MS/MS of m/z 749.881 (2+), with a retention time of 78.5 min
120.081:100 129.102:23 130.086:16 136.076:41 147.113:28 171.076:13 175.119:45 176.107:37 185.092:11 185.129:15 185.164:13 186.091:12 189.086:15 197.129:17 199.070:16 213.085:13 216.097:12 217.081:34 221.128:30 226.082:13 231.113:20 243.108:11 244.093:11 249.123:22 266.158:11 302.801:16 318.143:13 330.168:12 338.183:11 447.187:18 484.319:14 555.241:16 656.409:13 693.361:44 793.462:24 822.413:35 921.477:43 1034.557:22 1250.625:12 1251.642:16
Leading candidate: FTSELVEGNAIYR
Assignment confidence: 99%
Mods: none
Molecular formula: C67H103N17O22
Calculated mass: 1497.7464 Da
Intensity explained: 65%
Neutral mass: 1497.747 Da
Annotated peaks: 120.081 immonium F | 136.076 immonium Y | 171.076 internal-TS-H2O | 175.119 y1 | 185.129 internal-AI | 189.086 internal-TS | 199.070 internal-SE-H2O | 217.081 internal-SE | 221.128 a2 | 231.113 b2-H2O | 243.108 internal-GNA | 249.123 b2 | 318.143 b3-H2O | 330.168 internal-SEL | 338.183 y2 | 447.187 b4-H2O | 693.361 y6 | 822.413 y7 | 921.477 y8 | 1034.557 y9 | 1250.625 y11

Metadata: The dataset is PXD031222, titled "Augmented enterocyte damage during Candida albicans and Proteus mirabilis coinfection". Organisms in this study: Candida albicans and Proteus mirabilis HI4320. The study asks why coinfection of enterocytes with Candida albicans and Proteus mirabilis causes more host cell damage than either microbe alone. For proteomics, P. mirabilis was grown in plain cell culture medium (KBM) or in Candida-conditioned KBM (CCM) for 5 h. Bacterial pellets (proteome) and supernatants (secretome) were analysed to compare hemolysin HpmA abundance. Sample conditions: strain: HI4320; medium: KBM cell culture medium; treatment: none (unconditioned medium); time: 5 h. Proteins were proteolysed with trypsin. The measurements were made on Q Exactive HF.